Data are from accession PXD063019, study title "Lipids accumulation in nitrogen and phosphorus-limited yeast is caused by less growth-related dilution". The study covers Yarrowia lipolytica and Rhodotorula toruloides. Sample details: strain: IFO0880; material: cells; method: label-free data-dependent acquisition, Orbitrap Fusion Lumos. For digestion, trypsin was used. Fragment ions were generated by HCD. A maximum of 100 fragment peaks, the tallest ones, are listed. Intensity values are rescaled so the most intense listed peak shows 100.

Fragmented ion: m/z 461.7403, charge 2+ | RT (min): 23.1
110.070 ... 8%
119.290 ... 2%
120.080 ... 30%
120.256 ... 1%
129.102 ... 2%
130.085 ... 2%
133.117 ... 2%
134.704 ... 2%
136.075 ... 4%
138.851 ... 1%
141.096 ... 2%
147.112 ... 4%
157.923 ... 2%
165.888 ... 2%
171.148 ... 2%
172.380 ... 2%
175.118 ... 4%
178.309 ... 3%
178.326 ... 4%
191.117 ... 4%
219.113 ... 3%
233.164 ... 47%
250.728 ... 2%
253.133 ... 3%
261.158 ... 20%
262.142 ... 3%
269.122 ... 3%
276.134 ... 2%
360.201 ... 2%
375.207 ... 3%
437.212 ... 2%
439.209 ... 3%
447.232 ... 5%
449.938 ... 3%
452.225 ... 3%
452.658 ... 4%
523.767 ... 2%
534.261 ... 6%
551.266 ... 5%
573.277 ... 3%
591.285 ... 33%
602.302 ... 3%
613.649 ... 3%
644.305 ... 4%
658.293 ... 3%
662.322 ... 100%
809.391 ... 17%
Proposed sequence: LFAGSSQGR 99%
Modified residues: none | Elemental formula: C39H63N13O13 | Precursor error: -0.8 ppm | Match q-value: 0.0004 | Taxon: Rhodotorula toruloides | Neutral mass: 921.466 Da | Termini: one end was not made by the enzyme | Order taken from the database: Q7-G8
Fragment ions:
- y1, 175.118
- y3, 360.201
- y4, 447.232
- y5, 534.261
- y6, 591.285
- y7, 662.322
- y8, 809.391
- b2, 261.158
- y6-18, 573.277
- y7-18, 644.305
- a2, 233.164
- int(FA-28), 191.117
- int(FA), 219.113
- int(FAG), 276.134
- imm. F, 120.080